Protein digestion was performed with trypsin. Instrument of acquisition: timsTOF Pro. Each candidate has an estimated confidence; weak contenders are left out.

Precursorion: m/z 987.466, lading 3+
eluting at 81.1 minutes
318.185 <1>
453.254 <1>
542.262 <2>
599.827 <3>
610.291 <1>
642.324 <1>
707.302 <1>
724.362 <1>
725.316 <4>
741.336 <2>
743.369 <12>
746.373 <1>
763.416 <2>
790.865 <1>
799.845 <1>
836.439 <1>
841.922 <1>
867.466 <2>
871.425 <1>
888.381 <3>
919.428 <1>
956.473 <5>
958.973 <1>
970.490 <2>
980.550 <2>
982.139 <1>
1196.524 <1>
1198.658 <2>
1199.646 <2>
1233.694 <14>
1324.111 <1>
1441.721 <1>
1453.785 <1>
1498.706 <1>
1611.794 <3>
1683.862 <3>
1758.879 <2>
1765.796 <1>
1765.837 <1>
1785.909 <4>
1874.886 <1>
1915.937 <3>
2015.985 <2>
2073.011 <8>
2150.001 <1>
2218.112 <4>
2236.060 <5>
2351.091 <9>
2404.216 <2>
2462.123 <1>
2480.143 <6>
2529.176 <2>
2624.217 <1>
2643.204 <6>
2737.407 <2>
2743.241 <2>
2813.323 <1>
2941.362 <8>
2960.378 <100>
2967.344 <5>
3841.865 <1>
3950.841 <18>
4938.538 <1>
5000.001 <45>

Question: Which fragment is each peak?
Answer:
- 318.185: b3
- 610.291: b5
- 707.302: b6-H2O
- 725.316: b6
- 867.466: y8
- 888.381: b7
- 980.550: y9
- 1233.694: y12
- 1453.785: y14
- 1785.909: y17
- 2015.985: y19
- 2073.011: y20
- 2236.060: y21
- 2351.091: y22
- 2462.123: y23-H2O
- 2480.143: y23
- 2643.204: y24
- 2743.241: b25
- 2813.323: y26
- 2960.378: parent

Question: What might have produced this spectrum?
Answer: FGIYEDYGTETC(cam)AGYPGVLGHLVQDAK
Conf.: 99%
Runners-up: none found

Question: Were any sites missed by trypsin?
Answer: No missed cleavages.

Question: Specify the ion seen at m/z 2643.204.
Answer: Identity of m/z 2643.204: y24 - the last 24 residues (YEDYGTETCAGYPGVLGHLVQDAK), charge 1+.